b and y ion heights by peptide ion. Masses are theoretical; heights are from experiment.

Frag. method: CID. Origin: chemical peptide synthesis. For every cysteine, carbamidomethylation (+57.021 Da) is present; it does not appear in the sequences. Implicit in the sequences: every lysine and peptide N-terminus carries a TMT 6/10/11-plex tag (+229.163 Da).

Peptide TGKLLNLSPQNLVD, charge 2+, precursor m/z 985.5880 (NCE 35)
588.299   1 y5,
599.900   7 b7 2+,
643.416   15 b8 2+,
685.352   12 y6,
691.942   2 b9 2+,
745.497   7 b3,
755.971   26 b10 2+,
772.384   11 y7,
791.972   4 y12 2+,
812.993   65 b11 2+,
820.483   7 y13 2+,
858.581   7 b4,
869.535   100 b12 2+,
885.468   7 y8,
919.069   92 b13 2+,
999.511   2 y9,
1085.708   8 b6,
1112.595   2 y10,
1198.792   17 b7,
1225.679   2 y11,
1285.824   35 b8,
1382.877   2 b9,
1510.936   2 b10

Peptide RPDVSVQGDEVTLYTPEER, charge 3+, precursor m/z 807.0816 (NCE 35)
299.679   26 b3 2+,
304.162   18 y2,
316.156   5 y5 2+,
349.213   5 b4 2+,
386.271   8 b1,
392.729   5 b5 2+,
397.688   3 y6 2+,
433.204   5 y3,
442.264   5 b6 2+,
483.324   3 b2,
504.753   3 y8 2+,
506.293   21 b7 2+,
530.257   49 y4,
534.804   10 b8 2+,
592.317   100 b9 2+,
598.351   28 b3,
618.809   5 y10 2+,
631.305   54 y5,
656.838   77 b10 2+,
676.322   10 y11 2+,
697.419   18 b4,
704.833   8 y12 2+,
706.373   95 b11 2+,
756.896   59 b12 2+,
768.862   10 y13 2+,
784.451   26 b5,
794.368   79 y6,
813.438   21 b13 2+,
818.397   3 y14 2+,
861.913   5 y15 2+,
883.520   13 b6,
894.970   28 b14 2+,
907.452   38 y7,
945.494   38 b15 2+,
968.960   5 y17 2+,
994.020   5 b16 2+,
1008.500   69 y8,
1011.578   10 b7,
1017.487   5 y18 2+,
1058.542   28 b17 2+,
1068.600   5 b8,
1107.568   21 y9,
1123.063   51 b18 2+,
1183.627   5 b9,
1236.611   26 y10,
1312.669   10 b10,
1408.659   8 y12,
1411.738   8 b11,
1821.886   5 y16

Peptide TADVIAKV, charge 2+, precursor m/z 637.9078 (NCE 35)
330.236   2 y4 2+,
331.218   11 b1,
402.255   7 b2,
472.803   3 y7 2+,
475.344   26 y2,
517.282   100 b3,
546.381   28 y3,
579.368   75 b7 2+,
616.350   42 b4,
659.465   27 y4,
729.434   22 b5,
758.534   85 y5,
800.472   26 b6,
873.561   17 y6,
944.598   18 y7

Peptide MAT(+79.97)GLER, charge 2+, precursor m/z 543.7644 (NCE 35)
175.119   26 y1,
304.162   11 y2,
328.144   1 y5 2+,
361.211   6 b1,
363.663   2 y6 2+,
417.246   3 y3,
432.248   11 b2,
474.267   100 y4,
613.262   8 b3,
655.281   3 y5,
670.283   3 b4,
726.318   2 y6,
783.367   13 b5,
912.410   43 b6

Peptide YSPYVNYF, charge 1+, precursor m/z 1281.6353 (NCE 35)
393.234   25 b1,
443.193   3 y3,
480.266   68 b2,
542.261   2 y4,
577.318   5 b3,
740.382   80 b4,
802.377   20 y6,
839.450   100 b5,
889.409   12 y7,
953.493   90 b6,
1116.556   64 b7

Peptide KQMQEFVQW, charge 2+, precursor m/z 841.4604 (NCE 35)
333.156   2 y2,
487.797   4 b4 2+,
552.318   24 b5 2+,
587.428   3 b1,
625.852   36 b6 2+,
675.386   46 b7 2+,
715.487   3 b2,
739.416   100 b8 2+,
846.527   1 b3,
974.586   5 b4,
1103.628   7 b5,
1250.697   9 b6,
1349.765   20 b7